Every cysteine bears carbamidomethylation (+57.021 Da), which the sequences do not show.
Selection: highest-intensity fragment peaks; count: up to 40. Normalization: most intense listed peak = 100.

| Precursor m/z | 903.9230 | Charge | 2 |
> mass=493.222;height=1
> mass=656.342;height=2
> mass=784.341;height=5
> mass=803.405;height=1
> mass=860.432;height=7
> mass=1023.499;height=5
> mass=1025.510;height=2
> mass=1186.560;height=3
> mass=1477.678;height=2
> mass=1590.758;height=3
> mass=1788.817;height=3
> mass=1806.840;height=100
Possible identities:
1. SEIYQYYGFSHTVGR (99%)
PTMs: none | Share of listed intensity explained: 97% | Cleavages seen: 8 of 14 | Residues whose order the peaks leave open: S1-E2, S10-R15
Fragment annotation:
precursor: 1806.84
y8: 860.43
y9: 1023.50
b6: 784.34
y13: 1590.76
y10: 1186.56
y12: 1477.68
y6: 656.34
b4: 493.22
y7: 803.41

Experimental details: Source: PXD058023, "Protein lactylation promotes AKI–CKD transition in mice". The sample was obtained from Mus musculus. Enzyme used for proteolysis: trypsin. MS instrument: timsTOF Pro. Charge deconvolution was applied to those fragments whose charge was readable.